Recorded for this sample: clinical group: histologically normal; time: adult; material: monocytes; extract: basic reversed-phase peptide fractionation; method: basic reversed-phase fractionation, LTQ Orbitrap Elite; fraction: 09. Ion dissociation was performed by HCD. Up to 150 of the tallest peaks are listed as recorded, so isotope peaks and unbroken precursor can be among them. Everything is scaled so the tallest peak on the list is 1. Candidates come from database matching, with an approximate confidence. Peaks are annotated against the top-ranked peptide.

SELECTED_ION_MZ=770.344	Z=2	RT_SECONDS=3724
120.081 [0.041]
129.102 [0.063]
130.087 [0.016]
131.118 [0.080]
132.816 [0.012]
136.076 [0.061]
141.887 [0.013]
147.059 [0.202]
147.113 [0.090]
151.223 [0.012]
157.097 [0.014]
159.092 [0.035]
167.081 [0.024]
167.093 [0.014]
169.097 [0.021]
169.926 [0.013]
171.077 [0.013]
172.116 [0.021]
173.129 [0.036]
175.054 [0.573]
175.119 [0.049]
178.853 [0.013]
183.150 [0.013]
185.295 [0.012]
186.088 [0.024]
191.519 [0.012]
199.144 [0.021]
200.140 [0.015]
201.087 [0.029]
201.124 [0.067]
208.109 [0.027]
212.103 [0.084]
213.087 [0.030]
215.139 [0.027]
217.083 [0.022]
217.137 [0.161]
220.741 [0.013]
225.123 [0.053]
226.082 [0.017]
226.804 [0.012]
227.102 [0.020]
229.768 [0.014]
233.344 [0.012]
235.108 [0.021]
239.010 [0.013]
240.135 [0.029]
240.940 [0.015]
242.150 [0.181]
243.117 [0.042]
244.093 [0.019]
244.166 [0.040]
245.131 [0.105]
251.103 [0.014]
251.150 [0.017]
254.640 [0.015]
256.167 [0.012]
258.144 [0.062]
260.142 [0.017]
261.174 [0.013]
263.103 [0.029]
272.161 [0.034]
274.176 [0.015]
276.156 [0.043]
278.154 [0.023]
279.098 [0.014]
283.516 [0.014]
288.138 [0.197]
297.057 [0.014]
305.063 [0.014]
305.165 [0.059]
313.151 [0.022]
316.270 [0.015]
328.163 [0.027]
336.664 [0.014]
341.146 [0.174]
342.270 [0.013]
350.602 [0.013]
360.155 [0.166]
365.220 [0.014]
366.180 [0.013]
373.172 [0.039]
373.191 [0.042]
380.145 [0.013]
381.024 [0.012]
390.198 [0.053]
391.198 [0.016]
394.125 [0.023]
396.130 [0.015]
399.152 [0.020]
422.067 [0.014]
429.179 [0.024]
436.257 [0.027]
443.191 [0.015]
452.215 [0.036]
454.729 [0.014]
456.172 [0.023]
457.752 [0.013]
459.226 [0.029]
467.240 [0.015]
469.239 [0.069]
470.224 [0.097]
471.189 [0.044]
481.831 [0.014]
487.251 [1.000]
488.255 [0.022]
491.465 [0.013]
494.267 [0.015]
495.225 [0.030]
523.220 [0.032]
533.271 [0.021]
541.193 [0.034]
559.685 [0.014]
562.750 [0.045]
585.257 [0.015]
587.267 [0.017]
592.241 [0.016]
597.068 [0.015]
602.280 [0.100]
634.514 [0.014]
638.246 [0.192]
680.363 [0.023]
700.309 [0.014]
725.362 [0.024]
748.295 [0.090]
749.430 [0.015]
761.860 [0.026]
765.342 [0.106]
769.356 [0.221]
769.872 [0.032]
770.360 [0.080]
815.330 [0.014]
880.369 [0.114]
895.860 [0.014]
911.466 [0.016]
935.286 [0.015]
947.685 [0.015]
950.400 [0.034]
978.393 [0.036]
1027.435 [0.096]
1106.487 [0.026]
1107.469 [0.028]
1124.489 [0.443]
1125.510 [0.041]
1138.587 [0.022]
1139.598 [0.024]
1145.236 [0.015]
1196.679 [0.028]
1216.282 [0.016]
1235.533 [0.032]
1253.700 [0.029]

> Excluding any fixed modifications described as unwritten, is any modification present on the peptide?
Yes. What should be reported: carbamylation on the N-terminus.

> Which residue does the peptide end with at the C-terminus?
Lysine (K)

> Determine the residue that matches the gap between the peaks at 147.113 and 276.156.
The spacing comes out at 129.043. That corresponds to glutamate (E), residue mass 129.043.

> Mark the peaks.
487.25 (y4), 175.05 (b1), 1124.49 (y9), 147.06 (a1), 288.14 (b2), 638.25 (int PFDYD), 242.15 (int LQ), 341.15 (int PNE), 360.16 (int PFD), 880.37 (y7), 765.34 (y6), 245.13 (int PF), 602.28 (y5), 470.22 (y4-NH3), 1027.44 (y8), 147.11 (y1), 212.10 (int PN), 469.24 (y4-H2O), 129.10 (y1-H2O), 258.14 (y2-H2O), 136.08 (immonium Y), 390.20 (y3), 562.75 (y9^2+), 276.16 (y2), 120.08 (immonium F), 373.17 (y3-NH3), 541.19 (int FDYD), 523.22 (int PFDY), 1235.53 (y10-NH3), 213.09 (int DP), 263.10 (int FD), 1107.47 (y9-NH3), 1106.49 (y9-H2O), 456.17 (int DPNE), 394.13 (int DYD), 488.26 (y4 isotope), 235.11 (int FD-CO), 244.09 (int NE), 226.08 (int NE-H2O), 260.14 (a2), 130.09 (y1-NH3), 391.20 (y3 isotope), 585.26 (y5-NH3), 251.10 (int DY-CO), 279.10 (int DY)

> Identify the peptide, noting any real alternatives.
(carb)-MLQPFDYDPNEK (99%)

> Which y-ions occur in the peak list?
y1, y2, y3, y4, y5, y6, y7, y8 and y9.